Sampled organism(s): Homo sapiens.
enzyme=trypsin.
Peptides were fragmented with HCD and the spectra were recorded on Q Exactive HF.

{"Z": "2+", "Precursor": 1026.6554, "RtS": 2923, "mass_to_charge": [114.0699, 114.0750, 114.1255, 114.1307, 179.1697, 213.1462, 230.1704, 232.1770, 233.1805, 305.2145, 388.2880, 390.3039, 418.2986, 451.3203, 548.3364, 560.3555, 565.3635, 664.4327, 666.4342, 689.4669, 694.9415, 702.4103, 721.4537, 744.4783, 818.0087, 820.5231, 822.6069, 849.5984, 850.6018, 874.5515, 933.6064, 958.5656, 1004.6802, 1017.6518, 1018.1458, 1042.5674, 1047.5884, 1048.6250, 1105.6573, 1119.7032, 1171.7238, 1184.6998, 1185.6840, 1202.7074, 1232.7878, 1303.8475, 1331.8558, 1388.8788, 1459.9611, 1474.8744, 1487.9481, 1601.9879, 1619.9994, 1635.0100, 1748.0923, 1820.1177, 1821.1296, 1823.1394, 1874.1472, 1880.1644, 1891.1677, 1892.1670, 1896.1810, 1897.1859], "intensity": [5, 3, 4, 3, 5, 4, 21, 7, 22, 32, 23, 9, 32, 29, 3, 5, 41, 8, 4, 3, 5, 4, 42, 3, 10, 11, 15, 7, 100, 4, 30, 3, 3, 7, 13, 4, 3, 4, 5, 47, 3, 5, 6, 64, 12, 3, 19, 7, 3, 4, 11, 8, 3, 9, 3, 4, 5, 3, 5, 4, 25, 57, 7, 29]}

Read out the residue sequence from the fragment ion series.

For precursor m/z 1026.6554 and charge 2+: neutral mass 2051.296 Da.

y series from the C-terminal end, starting value H2O + H+ (19.018):
y1 451.3203: +432.3025 = K(+304.21)
y2 565.3635: +114.0432 = N
y3 664.4327: +99.0692 = V
y4 721.4537: +57.0210 = G
y5 820.5231: +99.0694 = V
y6 933.6064: +113.0833 = L/I
y7 1048.6250: +115.0186 = D
y8 1105.6573: +57.0323 = G
y9 1202.7074: +97.0501 = P
y10 1635.0100: +432.3026 = K(+304.21)
Beyond the last y ion, up to the whole peptide (MH+): 417.29 = L/I with the terminal +304.21

The b ladder begins at 1.007 (a proton) and is read from the N-terminus:
b1 418.2986: +417.2913 = L/I with the terminal +304.21
b2 850.6018: +432.3032 = K(+304.21)
b4 1004.6802: +154.0784 = a gap consistent with G + P
b5 1119.7032: +115.0230 = D
b6 1232.7878: +113.0846 = L/I
b7 1331.8558: +99.0680 = V
b8 1388.8788: +57.0230 = G
b9 1487.9481: +99.0693 = V
b10 1601.9879: +114.0398 = N
What remains between the final b ion and the whole peptide (MH+, less water)? 432.31 = K(+304.21)

Assigned peptide [+304.2071]-LK[+304.2071]PGDLVGVNK[+304.2071], theoretical mass 2051.292 Da. The ladders do not distinguish L from I.

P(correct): 99%
Peak annotations:
- y1+, 451.32
- y2+, 565.36
- y3+, 664.43
- y4+, 721.45
- y5+, 820.52
- y6+, 933.61
- y7+, 1048.63
- y8+, 1105.66
- y9+, 1202.71
- y10+, 1635.01
- y10++, 818.01
- b1+, 418.30
- b2+, 850.60
- b4+, 1004.68
- b5+, 1119.70
- b5++, 560.36
- b6+, 1232.79
- b7+, 1331.86
- b7++, 666.43
- b8+, 1388.88
- b8++, 694.94
- b9+, 1487.95
- b9++, 744.48
- b10+, 1601.99
- y2-NH3+, 548.34
- y9-H2O+, 1184.70
- y9-NH3+, 1185.68
- a1+, 390.30
- a2+, 822.61
- parent-H2O++, 1017.65
- parent-NH3++, 1018.15
- internal-K[+304.2071]PGD, 702.41
- intact tag, 305.21